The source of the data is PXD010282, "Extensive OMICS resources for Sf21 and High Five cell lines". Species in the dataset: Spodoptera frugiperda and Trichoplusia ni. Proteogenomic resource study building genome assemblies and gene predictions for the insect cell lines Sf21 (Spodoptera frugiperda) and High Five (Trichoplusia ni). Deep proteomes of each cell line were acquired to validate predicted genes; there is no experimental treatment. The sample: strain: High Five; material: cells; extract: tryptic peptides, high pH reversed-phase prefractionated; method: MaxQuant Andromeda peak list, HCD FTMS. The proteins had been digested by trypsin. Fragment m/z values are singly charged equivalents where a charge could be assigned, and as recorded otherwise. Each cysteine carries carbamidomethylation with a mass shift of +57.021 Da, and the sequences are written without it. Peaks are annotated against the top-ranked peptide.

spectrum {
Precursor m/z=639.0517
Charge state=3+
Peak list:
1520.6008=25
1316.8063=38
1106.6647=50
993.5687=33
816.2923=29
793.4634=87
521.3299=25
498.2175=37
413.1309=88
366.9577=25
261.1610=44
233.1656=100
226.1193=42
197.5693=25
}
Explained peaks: y7 (793.4634); y9 +SL (993.5687); y10 +L (1106.6647); y12 +PI (1316.8063); b2 +LF (261.1610); a2 (233.1656); int PQ (226.1193)
What it could be:
1) LFLPQPILSLPDLHALK: 90%
Formula: C93H151N21O22 | Theoretical neutral mass: 1914.1343 Da | Precursor error: -0.5 ppm | Intensity explained: 61% | Bonds covered: 5 of 16 | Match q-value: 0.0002 | Precursor neutral mass: 1914.133 Da | Residues whose order the peaks leave open: L1-F2, L3-Q5, P6-I7, S9-L10, P11-K17